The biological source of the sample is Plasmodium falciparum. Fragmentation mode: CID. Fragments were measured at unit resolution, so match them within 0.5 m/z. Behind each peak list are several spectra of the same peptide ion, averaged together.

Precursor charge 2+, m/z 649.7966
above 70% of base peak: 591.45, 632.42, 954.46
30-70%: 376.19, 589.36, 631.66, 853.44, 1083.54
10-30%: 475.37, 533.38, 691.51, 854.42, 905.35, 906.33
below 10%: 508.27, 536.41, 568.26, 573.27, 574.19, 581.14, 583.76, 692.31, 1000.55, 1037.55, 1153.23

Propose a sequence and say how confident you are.
- NTETYTNVNDK (confidence 99%)

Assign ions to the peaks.
y3 376.19, y4 475.37, y9-H2O++ 533.38, a5 581.14, y10-H2O++ 583.76, y5 589.36, y7 853.44, y7 iso1 854.42, b8-H2O 905.35, y8 954.46, b9 1037.55, y9 1083.54

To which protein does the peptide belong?
Putative amino acid transporter AAT1 (AAT1, C6KTD0), residues 93 to 103.

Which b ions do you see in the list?
b9.

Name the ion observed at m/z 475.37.
At m/z 475.37: y4, corresponding to the last 4 residues (VNDK), charge 1+.

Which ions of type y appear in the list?
y3, y4, y5, y7, y8 and y9.